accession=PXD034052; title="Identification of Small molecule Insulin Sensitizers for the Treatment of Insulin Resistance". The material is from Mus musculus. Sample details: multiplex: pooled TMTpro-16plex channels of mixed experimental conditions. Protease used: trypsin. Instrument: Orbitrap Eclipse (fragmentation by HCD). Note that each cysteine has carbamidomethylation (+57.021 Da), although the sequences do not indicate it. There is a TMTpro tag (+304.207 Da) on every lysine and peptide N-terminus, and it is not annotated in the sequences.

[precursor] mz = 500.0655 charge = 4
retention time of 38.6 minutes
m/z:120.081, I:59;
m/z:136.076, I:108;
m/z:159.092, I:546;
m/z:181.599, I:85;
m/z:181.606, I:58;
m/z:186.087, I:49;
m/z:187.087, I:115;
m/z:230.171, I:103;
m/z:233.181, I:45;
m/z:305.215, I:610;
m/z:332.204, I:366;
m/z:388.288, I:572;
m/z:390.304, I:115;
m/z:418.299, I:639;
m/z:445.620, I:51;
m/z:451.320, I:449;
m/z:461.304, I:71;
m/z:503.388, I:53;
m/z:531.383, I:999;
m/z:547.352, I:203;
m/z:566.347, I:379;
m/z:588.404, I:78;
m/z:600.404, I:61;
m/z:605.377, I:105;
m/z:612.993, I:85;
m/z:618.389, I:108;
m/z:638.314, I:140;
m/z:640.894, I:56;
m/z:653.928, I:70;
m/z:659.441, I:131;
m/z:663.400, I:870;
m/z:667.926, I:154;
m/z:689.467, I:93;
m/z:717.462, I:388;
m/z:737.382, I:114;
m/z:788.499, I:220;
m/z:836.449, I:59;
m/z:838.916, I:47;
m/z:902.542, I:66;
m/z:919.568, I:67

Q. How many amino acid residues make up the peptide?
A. It contains 9 residues.

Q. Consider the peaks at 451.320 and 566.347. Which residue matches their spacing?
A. Spacing 115.027 -> aspartate (D), residue mass 115.027.

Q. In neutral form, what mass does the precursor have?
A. The value is 1996.233 Da, the product of (m/z − 1.00728) and 4.

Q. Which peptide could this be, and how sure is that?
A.
- LLWANKPDK (prob. 99%)

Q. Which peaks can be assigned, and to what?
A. 451.320 (y1) | 566.347 (y2) | 663.400 (y3) | 332.204 (y3++) | 605.377 (y5++) | 640.894 (y6++) | 418.299 (b1) | 531.383 (b2) | 717.462 (b3) | 788.499 (b4) | 902.542 (b5) | 667.926 (b6++) | 390.304 (a1) | 503.388 (a2) | 689.467 (a3) | 186.087 (int(AN)) | 547.352 (int(NK)) | 618.389 (int(ANK)) | 159.092 (W immonium) | 305.215 (tag ion)

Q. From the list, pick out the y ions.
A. y1, y2, y3, y5 and y6.

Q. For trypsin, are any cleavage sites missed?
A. There are none.